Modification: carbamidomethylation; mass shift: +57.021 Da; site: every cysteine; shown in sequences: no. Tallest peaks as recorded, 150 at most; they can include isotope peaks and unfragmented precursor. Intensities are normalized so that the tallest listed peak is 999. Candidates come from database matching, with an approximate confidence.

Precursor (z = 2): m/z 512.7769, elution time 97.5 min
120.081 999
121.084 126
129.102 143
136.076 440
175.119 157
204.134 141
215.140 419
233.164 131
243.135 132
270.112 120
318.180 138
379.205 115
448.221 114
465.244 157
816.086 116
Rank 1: LEFGLFNGK
Chance of being right: 99%
Also possible: none close
Modified residues: none; Molecular formula: C49H73N11O13; Mass error: +0.3 ppm; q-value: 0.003; From protein: Phosphoribosylaminoimidazole-succinocarboxamide synthase (purC, B4EY76); Observed mass: 1023.539 Da; Residues the ladder does not order: L1-E2, F3-L5, G8-K9
Peaks accounted for:
  120.081 immonium F
  121.084 immonium F M+1
  129.102 y1-H2O
  204.134 y2
  215.140 a2
  243.135 b2
  318.180 y3
  448.221 y4-NH3
  465.244 y4

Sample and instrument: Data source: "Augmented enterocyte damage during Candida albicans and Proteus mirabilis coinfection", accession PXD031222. The study's record names Candida albicans and Proteus mirabilis HI4320. Sample details: strain: HI4320; medium: KBM cell culture medium; treatment: none (unconditioned medium); time: 5 h. Digestion: trypsin. For these measurements the instrument was Q Exactive HF.